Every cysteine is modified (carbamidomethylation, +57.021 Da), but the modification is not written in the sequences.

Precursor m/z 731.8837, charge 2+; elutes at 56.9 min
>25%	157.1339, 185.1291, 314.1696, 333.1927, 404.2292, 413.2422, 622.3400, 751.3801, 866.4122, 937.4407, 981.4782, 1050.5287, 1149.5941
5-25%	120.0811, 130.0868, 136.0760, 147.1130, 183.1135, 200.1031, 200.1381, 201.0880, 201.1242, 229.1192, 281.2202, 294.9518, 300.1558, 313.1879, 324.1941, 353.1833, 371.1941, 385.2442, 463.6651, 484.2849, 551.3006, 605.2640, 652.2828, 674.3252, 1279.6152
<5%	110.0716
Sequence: LAQ(deam)VLADEAFAWK
P(correct): 99%
Lower-ranked matches: -
PTMs: deamidation on Q3; Elemental formula: C69H103N15O20; Theoretical neutral mass: 1461.7504 Da; Cleavages seen: 11 of 12; Species: Homo sapiens; Precursor neutral mass: 1461.753 Da
Assignments:
937.44,y8
1050.53,y9
185.13,b2
314.17,b3
866.41,y7
157.13,a2
413.24,b4
333.19,y2
404.23,y3
622.34,y5
1149.59,y10
751.38,y6
300.16,int. AQ(deam)V
201.09,int. AQ(deam)
551.30,y4
385.24,a4
147.11,y1
201.12,int. Q(deam)V-CO
130.09,y1-NH3
229.12,int. Q(deam)V
120.08,immonium F

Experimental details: Derived from Homo sapiens. enzyme=trypsin. Fragmented by HCD.